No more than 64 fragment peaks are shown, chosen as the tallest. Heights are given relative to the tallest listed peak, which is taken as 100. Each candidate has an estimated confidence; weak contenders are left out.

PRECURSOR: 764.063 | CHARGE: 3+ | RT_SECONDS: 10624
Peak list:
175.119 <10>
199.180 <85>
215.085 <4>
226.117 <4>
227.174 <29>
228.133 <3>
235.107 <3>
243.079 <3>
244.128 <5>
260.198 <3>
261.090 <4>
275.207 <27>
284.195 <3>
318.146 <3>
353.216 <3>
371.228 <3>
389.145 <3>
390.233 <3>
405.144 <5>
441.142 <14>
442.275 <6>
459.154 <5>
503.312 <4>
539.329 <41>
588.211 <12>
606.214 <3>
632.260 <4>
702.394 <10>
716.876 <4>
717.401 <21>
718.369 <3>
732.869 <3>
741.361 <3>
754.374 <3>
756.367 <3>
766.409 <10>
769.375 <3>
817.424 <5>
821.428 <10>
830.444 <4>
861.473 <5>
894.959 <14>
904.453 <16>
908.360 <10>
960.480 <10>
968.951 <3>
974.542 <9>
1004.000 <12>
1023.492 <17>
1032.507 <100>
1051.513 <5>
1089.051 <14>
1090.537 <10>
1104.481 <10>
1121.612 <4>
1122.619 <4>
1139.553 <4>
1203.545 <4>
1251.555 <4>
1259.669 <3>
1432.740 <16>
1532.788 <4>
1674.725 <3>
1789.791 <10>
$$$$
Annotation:
275.21 y(2)
390.23 y(3)
503.31 y(4)
861.47 y(7)
974.54 y(8)
1121.61 y(9)
1432.74 y(12)
716.88 y(12)(2+)
766.41 y(13)(2+)
830.44 y(14)(2+)
894.96 y(15)(2+)
960.48 y(16)(2+)
1004.00 y(17)(2+)
1089.05 y(19)(2+)
227.17 b(2)
284.20 b(3)
371.23 b(4)
1032.51 b(10)
821.43 y(14)-H2O(2+)
1023.49 y(18)-H2O(2+)
353.22 b(4)-H2O
741.36 b(7)-H2O
199.18 a(2)
228.13 int(QV)
243.08 int(ME-H2O)
244.13 int(DK)
261.09 int(ME)
389.15 int(MEQ)
405.14 int(GSME)
1122.62 y(9) M+1
Leading candidate: LLGSMEQVSSHFLEQTLDKK
Posterior probability: 0.99
Modifications: none
Theoretical neutral mass: 2289.1675 Da
Bond coverage: 15 of 19
From protein: Integrator complex subunit 4 (INTS4, Q96HW7)
Observed mass: 2289.167 Da
Residues whose order the peaks leave open: E14-T16

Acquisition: The sample comes from Homo sapiens. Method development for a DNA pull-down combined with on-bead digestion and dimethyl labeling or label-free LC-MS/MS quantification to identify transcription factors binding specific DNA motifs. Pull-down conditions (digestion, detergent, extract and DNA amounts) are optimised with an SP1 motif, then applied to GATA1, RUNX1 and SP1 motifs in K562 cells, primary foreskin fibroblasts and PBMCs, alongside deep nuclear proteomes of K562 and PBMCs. Sample details: strain: K562; treatment: none (nuclear proteome); extract: nuclear extract, FASP digest; method: label-free, SAX fractionation; fraction: SAX pH 6. Digestion protease: trypsin. Fragmented by HCD.